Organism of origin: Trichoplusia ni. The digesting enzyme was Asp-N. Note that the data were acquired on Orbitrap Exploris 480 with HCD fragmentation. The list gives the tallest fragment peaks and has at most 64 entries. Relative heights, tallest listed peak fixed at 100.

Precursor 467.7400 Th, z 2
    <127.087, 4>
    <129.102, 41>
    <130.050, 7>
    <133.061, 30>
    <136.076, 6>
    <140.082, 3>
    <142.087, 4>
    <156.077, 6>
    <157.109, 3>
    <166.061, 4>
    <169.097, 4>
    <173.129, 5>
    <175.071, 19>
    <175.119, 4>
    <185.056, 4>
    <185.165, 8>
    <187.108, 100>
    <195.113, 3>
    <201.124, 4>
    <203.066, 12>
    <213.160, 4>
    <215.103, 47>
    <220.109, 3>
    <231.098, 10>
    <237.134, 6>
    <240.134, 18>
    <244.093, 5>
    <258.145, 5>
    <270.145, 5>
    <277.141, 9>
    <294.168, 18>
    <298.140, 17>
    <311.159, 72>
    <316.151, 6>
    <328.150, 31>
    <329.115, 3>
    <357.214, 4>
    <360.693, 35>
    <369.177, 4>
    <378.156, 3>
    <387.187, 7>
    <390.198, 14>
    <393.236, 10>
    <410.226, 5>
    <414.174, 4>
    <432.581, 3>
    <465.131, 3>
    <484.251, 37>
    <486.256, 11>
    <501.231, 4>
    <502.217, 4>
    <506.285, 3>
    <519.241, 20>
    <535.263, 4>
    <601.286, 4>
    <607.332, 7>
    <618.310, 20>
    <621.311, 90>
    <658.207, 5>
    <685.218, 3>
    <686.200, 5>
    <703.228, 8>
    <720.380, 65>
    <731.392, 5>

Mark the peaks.
231.098 = y2; 328.150 = y3; 484.251 = y4; 621.311 = y5; 311.159 = y5++; 720.380 = y6; 360.693 = y6++; 410.226 = y7++; 215.103 = b2; 607.332 = b5; 187.108 = a2; 195.113 = internal-PP; 237.134 = internal-VH; 294.168 = internal-HR; 393.236 = internal-VHR

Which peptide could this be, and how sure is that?
DVVHRPPD
Assignment confidence: confident

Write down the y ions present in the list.
y2, y3, y4, y5, y6 and y7.

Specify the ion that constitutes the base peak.
The signal at m/z 187.108 is annotated a2: the first 2 residues (DV), charge 1+, minus CO.